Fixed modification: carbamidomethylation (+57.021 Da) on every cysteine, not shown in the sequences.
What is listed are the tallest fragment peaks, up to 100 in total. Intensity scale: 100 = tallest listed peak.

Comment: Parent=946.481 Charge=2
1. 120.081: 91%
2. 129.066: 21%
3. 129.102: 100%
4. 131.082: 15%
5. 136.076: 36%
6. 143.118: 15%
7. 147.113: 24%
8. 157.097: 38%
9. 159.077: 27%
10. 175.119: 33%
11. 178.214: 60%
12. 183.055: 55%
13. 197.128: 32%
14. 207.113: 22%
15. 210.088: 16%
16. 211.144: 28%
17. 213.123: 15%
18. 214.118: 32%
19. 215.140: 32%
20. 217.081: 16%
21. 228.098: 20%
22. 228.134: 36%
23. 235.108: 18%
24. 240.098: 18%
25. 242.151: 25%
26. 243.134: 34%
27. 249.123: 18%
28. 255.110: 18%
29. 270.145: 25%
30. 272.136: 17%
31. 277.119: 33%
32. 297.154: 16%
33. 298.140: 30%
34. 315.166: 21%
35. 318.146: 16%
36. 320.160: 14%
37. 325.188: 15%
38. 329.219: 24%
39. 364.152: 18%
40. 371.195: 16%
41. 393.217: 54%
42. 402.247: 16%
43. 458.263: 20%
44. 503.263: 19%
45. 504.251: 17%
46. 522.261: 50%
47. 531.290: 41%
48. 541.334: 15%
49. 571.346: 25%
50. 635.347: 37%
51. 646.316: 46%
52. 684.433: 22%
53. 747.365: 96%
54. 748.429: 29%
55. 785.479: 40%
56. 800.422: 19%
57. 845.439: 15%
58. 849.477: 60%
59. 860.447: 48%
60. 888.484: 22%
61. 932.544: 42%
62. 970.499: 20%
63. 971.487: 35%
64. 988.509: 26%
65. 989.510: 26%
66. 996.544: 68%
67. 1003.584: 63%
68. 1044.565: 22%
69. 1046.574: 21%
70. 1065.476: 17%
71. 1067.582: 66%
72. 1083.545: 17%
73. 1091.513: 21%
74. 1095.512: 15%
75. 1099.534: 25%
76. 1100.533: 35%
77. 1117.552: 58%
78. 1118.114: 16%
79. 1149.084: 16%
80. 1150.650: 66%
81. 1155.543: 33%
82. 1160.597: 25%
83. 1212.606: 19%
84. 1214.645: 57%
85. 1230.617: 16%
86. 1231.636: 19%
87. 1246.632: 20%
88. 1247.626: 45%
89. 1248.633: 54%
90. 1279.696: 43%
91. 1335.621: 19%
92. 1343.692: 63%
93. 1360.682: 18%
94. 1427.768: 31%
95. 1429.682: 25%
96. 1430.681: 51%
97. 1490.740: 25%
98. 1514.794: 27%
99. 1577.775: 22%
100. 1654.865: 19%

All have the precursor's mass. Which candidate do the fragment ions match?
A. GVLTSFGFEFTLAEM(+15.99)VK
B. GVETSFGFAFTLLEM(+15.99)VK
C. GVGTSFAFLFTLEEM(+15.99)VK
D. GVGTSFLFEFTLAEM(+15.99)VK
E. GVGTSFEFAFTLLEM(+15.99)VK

Best fit: E

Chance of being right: 0.99
Annotation:
* 147.113 = y1
* 393.217 = y3
* 522.261 = y4
* 635.347 = y5
* 748.429 = y6
* 849.477 = y7
* 996.544 = y8
* 1067.582 = y9
* 1214.645 = y10
* 1343.692 = y11
* 157.097 = b2
* 214.118 = b3
* 315.166 = b4
* 329.219 = y3-CH4SO
* 458.263 = y4-CH4SO
* 504.251 = y4-H2O
* 571.346 = y5-CH4SO
* 684.433 = y6-CH4SO
* 785.479 = y7-CH4SO
* 932.544 = y8-CH4SO
* 1003.584 = y9-CH4SO
* 1150.650 = y10-CH4SO
* 1279.696 = y11-CH4SO
* 297.154 = b4-H2O
* 129.102 = a2
* 320.160 = int AFT
* 364.152 = int SFE
* 120.081 = imm F